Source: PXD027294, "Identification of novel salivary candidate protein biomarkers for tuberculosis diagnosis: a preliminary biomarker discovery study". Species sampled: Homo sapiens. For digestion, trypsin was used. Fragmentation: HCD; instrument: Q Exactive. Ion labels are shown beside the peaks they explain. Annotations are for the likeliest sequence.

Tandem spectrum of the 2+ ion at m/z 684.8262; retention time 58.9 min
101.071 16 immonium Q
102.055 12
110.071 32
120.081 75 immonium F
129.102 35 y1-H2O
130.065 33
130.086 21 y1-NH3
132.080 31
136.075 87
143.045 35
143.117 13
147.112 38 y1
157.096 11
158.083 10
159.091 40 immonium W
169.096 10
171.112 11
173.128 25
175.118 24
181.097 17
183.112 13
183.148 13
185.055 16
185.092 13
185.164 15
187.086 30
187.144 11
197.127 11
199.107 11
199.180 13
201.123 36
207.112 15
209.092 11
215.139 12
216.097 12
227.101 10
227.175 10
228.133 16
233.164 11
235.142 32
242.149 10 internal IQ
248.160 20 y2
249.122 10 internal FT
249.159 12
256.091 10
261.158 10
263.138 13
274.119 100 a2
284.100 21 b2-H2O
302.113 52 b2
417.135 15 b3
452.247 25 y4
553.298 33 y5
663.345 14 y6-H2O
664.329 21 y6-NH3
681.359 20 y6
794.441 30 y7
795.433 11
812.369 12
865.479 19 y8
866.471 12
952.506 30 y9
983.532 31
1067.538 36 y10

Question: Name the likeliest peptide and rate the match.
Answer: DWDSAIQTGFTK
Confidence in the match: near certain

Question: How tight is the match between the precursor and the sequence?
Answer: The deviation from the calculated m/z of 684.8251 is +1.5 ppm.